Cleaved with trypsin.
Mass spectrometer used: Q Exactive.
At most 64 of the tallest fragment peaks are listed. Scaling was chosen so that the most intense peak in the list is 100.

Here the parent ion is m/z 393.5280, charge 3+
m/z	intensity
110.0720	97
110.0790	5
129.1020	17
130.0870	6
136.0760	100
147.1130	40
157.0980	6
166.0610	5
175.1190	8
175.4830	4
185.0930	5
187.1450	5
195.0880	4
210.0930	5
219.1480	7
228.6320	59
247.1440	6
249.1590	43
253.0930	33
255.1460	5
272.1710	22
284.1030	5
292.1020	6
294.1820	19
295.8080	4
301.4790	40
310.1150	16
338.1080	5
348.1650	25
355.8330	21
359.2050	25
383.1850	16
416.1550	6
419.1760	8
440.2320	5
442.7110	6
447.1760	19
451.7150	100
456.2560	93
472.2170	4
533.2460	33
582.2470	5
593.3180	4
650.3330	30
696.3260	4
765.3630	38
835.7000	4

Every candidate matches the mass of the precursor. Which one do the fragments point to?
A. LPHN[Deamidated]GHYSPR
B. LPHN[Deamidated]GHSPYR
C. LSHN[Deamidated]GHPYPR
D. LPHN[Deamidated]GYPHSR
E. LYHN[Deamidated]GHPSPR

The answer is E, LYHN[Deamidated]GHPSPR. Count of matched b and y ions: 4 for A, 2 for B, 3 for C, 2 for D and 11 for E.

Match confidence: almost certain, 99%
Assignments: Imm-H 110.0720, Imm-Y 136.0760, internal PS-CO 157.0980, y1 175.1190, internal PS 185.0930, internal GH 195.0880, y4^2+ 228.6320, a2 249.1590, internal HN[Deamidated] 253.0930, y2-NH3 255.1460, y2 272.1710, y8^3+ 301.4790, internal HN[Deamidated]G 310.1150, y9^3+ 355.8330, y3 359.2050, y7^2+ 383.1850, internal YHN[Deamidated] 416.1550, y8-H2O^2+ 442.7110, internal HN[Deamidated]GH 447.1760, y8^2+ 451.7150, y4 456.2560, y9^2+ 533.2460, y5 593.3180, y6 650.3330, y7 765.3630